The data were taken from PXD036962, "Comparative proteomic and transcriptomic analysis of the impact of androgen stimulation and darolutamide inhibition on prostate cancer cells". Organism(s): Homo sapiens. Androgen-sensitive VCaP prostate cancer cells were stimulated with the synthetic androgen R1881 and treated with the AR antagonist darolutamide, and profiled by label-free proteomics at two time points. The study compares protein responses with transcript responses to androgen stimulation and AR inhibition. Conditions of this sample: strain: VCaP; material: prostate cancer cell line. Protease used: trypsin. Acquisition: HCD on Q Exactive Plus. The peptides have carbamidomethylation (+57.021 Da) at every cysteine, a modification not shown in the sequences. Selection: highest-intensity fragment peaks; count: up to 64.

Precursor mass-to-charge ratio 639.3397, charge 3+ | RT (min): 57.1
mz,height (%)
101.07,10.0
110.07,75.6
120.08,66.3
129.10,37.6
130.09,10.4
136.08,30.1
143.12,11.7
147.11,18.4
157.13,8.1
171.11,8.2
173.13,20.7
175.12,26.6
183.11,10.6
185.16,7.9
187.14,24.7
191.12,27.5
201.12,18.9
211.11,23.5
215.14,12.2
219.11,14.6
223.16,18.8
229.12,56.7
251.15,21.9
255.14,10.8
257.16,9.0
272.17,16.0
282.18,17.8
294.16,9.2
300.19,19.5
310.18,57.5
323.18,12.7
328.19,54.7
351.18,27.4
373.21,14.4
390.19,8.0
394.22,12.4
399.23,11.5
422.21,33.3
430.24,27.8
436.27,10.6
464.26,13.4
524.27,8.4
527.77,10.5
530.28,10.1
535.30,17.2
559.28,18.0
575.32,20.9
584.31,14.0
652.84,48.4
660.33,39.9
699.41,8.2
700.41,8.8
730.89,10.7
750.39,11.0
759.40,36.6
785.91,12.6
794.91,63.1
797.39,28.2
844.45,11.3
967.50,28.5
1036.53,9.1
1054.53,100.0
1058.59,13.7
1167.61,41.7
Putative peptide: [+27.9949]-VTVAGGVHISGLHTESAPR
Chance of being right: 0.85
Not ruled out: none found
Mods: formylation on the N-terminus | Molecular formula: C82H134N26O27 | Theoretical neutral mass: 1914.9912 Da | Precursor error: +3.2 ppm | Matched intensity: 66% | Bonds covered: 14 of 18 | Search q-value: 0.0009 | Source protein: Fatty acid synthase (FASN, P49327) | Protein positions: 1086-1104 | Residues whose order the peaks leave open: V1-T2, G6-V7, G11-L12, S16-A17
Explained peaks: 110.07 H immonium, 143.12 int(VA-CO), 171.11 int(VA), 175.12 y1, 201.12 a2, 211.11 b2-H2O, 223.16 int(HI-CO), 229.12 b2, 251.15 int(HI), 255.14 y2-NH3, 272.17 y2, 294.16 int(GVH), 300.19 a3, 310.18 b3-H2O, 328.19 b3, 351.18 int(GGVH), 390.19 y7-H2O^2, 430.24 y4, 527.77 y10^2, 530.28 y16^3, 559.28 y5, 584.31 y11^2, 652.84 y12^2, 660.33 y6, 730.89 y14^2, 750.39 y15-H2O^2, 759.40 y15^2, 785.91 y16-H2O^2, 794.91 y16^2, 797.39 y7, 844.45 y17^2, 967.50 y9, 1036.53 y10-H2O, 1054.53 y10, 1167.61 y11